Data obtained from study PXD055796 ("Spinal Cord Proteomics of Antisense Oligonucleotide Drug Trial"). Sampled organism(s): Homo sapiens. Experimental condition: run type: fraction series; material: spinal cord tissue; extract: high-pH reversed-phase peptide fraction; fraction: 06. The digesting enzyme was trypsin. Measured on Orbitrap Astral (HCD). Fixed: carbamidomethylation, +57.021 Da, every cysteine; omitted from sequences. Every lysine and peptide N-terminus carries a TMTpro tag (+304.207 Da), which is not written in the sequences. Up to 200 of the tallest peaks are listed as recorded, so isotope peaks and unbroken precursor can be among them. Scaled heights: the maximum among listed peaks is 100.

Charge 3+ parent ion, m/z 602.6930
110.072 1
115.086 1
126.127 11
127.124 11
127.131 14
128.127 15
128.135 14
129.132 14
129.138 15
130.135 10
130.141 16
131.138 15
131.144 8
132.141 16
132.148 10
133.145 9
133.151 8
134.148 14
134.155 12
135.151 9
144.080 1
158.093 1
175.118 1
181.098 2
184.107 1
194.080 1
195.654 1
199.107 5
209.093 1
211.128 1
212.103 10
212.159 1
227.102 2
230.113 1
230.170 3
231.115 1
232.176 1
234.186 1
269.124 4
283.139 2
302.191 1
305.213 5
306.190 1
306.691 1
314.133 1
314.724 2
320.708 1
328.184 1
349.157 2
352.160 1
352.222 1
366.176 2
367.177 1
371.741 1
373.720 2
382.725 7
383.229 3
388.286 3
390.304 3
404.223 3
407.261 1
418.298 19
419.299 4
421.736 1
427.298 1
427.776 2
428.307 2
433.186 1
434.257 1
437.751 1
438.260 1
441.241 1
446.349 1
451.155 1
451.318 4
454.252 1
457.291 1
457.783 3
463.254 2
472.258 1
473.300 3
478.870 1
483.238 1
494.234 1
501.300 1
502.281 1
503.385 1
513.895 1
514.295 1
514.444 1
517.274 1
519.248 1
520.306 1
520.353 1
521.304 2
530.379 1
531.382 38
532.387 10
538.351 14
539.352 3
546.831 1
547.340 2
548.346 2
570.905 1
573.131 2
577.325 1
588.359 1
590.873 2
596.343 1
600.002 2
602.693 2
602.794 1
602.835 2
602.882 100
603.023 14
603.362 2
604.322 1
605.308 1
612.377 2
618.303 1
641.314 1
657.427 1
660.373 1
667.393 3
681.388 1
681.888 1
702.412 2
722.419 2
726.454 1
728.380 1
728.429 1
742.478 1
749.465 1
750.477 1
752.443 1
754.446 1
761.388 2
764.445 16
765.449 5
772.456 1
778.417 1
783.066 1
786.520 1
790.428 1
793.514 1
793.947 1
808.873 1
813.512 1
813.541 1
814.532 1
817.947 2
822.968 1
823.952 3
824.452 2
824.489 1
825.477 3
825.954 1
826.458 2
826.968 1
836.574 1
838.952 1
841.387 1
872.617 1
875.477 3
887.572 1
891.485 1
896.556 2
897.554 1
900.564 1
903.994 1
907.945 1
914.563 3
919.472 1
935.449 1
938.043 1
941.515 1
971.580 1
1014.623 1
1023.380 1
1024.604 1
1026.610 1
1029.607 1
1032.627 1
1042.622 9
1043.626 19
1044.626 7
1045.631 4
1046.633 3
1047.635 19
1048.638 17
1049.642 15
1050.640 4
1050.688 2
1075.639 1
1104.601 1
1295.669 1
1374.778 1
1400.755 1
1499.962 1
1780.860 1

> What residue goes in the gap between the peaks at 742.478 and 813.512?
The step is 71.034; alanine (A) has residue mass 71.037 and matches it.

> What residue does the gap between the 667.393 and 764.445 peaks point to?
That is a gap of 97.052, so it matches proline (P) (residue mass 97.053).

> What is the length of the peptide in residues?
Its length is 11 residues.

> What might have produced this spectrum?
LIPNATQPESK 0.99

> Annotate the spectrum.
126.127 tag reporter; 127.124 tag reporter; 127.131 tag reporter; 128.127 tag reporter; 128.135 tag reporter; 129.132 tag reporter; 129.138 tag reporter; 130.135 tag reporter; 130.141 tag reporter; 131.138 tag reporter; 131.144 tag reporter; 132.141 tag reporter; 132.148 tag reporter; 133.145 tag reporter; 133.151 tag reporter; 134.148 tag reporter; 134.155 tag reporter; 135.151 tag reporter; 184.107 internal PN-CO; 199.107 internal PE-CO; 209.093 internal PE-H2O; 212.103 internal PN; 227.102 internal PE; 230.113 internal TQ; 283.139 internal PNA; 305.213 cleaved tag; 314.133 internal PES; 373.720 y4-H2O++; 382.725 y4++; 383.229 y4++ iso1; 390.304 a1; 418.298 b1; 419.299 b1 iso1; 437.751 y5-H2O++; 451.318 y1; 503.385 a2; 531.382 b2; 532.387 b2 iso1; 538.351 y2; 539.352 y2 iso1; 602.693 parent+++; 667.393 y3; 742.478 b4; 764.445 y4; 765.449 y4 iso1; 813.512 b5; 875.477 y5-NH3; 896.556 b6-H2O; 897.554 b6-H2O iso1; 914.563 b6; 1014.623 a7; 1024.604 b7-H2O; 1042.622 b7

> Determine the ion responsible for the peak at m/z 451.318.
The peak at m/z 451.318 is the ion y1, which here means the last residue (K), charge 1+.

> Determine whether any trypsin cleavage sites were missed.
None were missed.